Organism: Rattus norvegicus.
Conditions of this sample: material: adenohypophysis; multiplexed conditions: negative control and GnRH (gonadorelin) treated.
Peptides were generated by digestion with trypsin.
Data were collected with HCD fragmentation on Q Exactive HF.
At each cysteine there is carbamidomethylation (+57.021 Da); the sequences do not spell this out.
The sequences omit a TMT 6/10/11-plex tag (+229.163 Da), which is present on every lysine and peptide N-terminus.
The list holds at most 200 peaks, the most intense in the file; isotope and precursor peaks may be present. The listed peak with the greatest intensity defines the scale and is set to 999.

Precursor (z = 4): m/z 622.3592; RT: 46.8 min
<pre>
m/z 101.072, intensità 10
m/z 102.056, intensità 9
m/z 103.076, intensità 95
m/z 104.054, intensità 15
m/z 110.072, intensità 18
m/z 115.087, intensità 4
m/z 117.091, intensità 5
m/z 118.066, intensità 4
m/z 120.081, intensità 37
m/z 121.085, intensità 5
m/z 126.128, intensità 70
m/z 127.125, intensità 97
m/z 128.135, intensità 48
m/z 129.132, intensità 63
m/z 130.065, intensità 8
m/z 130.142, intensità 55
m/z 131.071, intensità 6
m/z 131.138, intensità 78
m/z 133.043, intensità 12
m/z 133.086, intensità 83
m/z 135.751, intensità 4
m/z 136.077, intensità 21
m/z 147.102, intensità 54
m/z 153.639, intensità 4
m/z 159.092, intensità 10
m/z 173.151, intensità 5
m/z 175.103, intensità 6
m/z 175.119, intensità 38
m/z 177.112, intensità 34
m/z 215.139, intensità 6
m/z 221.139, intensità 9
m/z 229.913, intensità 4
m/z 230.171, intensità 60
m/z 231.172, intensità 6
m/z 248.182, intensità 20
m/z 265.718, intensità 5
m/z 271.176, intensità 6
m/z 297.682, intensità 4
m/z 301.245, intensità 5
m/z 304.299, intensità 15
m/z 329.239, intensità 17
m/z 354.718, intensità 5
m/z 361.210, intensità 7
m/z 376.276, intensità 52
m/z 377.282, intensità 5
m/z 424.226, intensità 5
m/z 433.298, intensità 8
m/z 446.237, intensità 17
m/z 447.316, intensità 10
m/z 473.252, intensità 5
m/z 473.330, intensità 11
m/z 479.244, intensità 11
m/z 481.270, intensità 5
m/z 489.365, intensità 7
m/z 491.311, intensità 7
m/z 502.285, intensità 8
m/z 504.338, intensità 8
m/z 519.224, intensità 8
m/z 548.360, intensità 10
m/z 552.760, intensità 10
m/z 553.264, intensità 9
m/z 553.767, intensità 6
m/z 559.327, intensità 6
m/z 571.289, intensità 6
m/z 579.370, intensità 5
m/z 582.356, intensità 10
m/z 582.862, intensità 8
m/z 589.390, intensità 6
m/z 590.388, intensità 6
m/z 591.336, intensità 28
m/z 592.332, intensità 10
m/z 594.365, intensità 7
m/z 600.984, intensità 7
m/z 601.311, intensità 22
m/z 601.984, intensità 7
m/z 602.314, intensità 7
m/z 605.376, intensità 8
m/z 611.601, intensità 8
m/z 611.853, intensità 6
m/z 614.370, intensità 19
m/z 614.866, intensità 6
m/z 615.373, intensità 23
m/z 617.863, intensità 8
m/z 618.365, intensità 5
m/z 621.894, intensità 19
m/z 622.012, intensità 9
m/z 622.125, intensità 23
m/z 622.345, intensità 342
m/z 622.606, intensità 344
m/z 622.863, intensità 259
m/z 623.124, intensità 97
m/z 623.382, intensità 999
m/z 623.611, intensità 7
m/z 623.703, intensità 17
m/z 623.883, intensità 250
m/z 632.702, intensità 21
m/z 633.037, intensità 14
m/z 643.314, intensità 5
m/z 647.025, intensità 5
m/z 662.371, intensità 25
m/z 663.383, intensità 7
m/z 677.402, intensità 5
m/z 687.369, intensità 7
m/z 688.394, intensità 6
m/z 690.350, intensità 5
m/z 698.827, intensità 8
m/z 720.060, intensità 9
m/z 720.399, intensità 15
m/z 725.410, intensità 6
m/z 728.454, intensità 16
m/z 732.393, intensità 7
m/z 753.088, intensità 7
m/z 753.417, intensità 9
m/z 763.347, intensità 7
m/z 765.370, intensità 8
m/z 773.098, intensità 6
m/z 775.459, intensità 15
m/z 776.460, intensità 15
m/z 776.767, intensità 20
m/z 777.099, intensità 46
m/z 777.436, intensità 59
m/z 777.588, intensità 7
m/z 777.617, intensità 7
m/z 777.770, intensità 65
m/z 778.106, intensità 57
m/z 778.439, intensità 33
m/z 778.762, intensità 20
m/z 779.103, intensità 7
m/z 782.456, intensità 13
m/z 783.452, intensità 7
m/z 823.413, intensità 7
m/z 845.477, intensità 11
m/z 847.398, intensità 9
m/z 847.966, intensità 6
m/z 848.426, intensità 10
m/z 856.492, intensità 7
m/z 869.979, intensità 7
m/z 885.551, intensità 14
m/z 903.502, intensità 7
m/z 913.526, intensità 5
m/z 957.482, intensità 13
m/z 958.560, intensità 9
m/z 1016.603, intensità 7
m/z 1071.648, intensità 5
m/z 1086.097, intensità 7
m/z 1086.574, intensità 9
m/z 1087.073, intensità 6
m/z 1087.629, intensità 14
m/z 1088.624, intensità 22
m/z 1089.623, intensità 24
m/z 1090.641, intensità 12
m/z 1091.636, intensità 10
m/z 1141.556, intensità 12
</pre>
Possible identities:
1. VFDAIMNFRKEETAK (very strong)
Molecular formula: C104[13C]12H187N24[15N]3O30S; Monoisotopic mass: 2485.3972 Da; Share of listed intensity explained: 18%; Bonds covered: 9 of 14; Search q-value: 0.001; Source protein: Elongation factor 2 (Eef2, P05197); Organism: Rattus norvegicus; Precursor neutral mass: 2485.408 Da; Order not shown by the fragments: F2-D3, M6-R9, K10-E11
Interpreted peaks: 376.276 is y1, 447.316 is y2, 548.360 is y3, 677.402 is y4, 582.356 is y6++, 856.492 is y10++, 632.702 is y12+++, 720.060 is y14+++, 329.239 is b1, 591.336 is b3, 662.371 is b4, 775.459 is b5, 647.025 is b12+++, 782.456 is y9-NH3++, 847.966 is y10-NH3++, 301.245 is a1, 617.863 is precursor-H2O++++, 102.056 is imm(E), 104.054 is imm(M), 120.081 is imm(F), 230.171 is tag ion, 126.128 is reporter ion, 127.125 is reporter ion, 128.135 is reporter ion, 129.132 is reporter ion, 130.142 is reporter ion, 131.138 is reporter ion, 121.085 is imm(F) iso1, 377.282 is y1 iso1, 582.862 is y6++ iso1, 633.037 is y12+++ iso1, 720.399 is y14+++ iso1, 776.460 is b5 iso1